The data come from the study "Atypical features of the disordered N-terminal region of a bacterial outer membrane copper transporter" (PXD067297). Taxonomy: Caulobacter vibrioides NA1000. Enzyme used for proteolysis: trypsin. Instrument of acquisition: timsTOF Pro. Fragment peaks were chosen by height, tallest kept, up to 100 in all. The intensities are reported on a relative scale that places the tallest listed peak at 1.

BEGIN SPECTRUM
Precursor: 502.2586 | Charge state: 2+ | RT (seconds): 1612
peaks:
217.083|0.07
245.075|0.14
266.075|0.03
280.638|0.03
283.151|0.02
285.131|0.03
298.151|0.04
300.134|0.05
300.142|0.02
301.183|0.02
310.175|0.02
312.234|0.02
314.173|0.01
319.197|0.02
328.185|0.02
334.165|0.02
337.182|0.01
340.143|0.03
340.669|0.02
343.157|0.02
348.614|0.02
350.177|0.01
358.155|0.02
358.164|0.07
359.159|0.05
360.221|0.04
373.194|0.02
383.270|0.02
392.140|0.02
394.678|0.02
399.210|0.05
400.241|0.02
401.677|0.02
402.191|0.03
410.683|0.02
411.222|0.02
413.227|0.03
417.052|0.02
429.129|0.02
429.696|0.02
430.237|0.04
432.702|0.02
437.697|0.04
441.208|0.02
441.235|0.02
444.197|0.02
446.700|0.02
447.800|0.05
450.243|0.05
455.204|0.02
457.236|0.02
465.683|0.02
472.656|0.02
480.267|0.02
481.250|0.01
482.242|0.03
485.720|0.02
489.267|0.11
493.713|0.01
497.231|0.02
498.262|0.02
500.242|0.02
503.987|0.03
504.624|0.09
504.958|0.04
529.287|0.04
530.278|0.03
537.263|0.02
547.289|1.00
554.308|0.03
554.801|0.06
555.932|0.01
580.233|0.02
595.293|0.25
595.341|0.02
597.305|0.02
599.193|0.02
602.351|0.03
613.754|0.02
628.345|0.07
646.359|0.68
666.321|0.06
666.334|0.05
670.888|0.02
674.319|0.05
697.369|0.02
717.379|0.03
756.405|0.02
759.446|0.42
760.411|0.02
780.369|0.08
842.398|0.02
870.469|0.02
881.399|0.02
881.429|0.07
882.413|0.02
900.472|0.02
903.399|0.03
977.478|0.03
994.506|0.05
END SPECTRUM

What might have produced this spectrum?
#1 DEIVPMATK: confident

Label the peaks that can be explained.
a(2) 217.083
b(2) 245.075
y(3)-H2O 301.183
y(3) 319.197
b(3) 358.164
internal-VPMA 399.210
y(4) 450.243
b(4) 457.236
y(5)-H2O 529.287
y(5) 547.289
y(6)-H2O 628.345
y(6) 646.359
y(7) 759.446
y(8)-H2O 870.469

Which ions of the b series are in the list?
b2, b3 and b4.

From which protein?
acetyl-CoA C-acyltransferase (CCNA_03575, A0A0H3CFB3), residues 190 to 198.

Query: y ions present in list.
y3, y4, y5, y6 and y7.